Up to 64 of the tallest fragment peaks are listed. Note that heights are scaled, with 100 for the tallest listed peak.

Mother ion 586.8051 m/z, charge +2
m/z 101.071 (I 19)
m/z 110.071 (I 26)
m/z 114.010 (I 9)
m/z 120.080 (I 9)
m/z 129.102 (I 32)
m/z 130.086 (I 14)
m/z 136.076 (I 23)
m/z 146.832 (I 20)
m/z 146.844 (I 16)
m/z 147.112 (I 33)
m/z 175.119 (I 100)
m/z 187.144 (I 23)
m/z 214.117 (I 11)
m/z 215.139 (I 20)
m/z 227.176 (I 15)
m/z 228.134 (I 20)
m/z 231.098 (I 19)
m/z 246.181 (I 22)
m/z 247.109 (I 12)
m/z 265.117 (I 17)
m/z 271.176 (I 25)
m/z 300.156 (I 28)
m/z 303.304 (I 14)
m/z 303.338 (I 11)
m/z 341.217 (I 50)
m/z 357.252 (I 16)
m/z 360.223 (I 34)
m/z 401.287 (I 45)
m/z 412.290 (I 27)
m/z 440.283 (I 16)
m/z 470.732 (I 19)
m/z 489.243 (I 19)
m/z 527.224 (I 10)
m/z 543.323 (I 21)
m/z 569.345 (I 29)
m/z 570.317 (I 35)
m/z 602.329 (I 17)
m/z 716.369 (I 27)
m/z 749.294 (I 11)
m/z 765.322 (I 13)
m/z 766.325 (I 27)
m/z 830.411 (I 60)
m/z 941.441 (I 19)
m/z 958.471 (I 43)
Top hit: ITQNNLENAR
Conf.: 99%
Modified residues: none; Molecular formula: C47H81N17O18; Calculated monoisotopic mass: 1171.5945 Da; Intensity explained: 34%; Bond coverage: 6 of 9; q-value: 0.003; Order not fixed by the main ion series: I1-T2, E7-A9
Interpreted peaks:
m/z 101.071 (I 19) [imm(Q)]
m/z 110.071 (I 26) [?]
m/z 114.010 (I 9) [?]
m/z 120.080 (I 9) [?]
m/z 129.102 (I 32) [?]
m/z 130.086 (I 14) [?]
m/z 136.076 (I 23) [?]
m/z 146.832 (I 20) [?]
m/z 146.844 (I 16) [?]
m/z 147.112 (I 33) [?]
m/z 175.119 (I 100) [y1]
m/z 187.144 (I 23) [a2]
m/z 214.117 (I 11) [?]
m/z 215.139 (I 20) [b2]
m/z 227.176 (I 15) [?]
m/z 228.134 (I 20) [?]
m/z 231.098 (I 19) [?]
m/z 246.181 (I 22) [?]
m/z 247.109 (I 12) [?]
m/z 265.117 (I 17) [?]
m/z 271.176 (I 25) [?]
m/z 300.156 (I 28) [?]
m/z 303.304 (I 14) [?]
m/z 303.338 (I 11) [?]
m/z 341.217 (I 50) [?]
m/z 357.252 (I 16) [?]
m/z 360.223 (I 34) [?]
m/z 401.287 (I 45) [?]
m/z 412.290 (I 27) [?]
m/z 440.283 (I 16) [?]
m/z 470.732 (I 19) [y8-18(2+)]
m/z 489.243 (I 19) [y4]
m/z 527.224 (I 10) [?]
m/z 543.323 (I 21) [?]
m/z 569.345 (I 29) [?]
m/z 570.317 (I 35) [?]
m/z 602.329 (I 17) [y5]
m/z 716.369 (I 27) [y6]
m/z 749.294 (I 11) [?]
m/z 765.322 (I 13) [?]
m/z 766.325 (I 27) [?]
m/z 830.411 (I 60) [y7]
m/z 941.441 (I 19) [y8-17]
m/z 958.471 (I 43) [y8]

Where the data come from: The proteins underwent trypsin digestion. Dissociation method: HCD.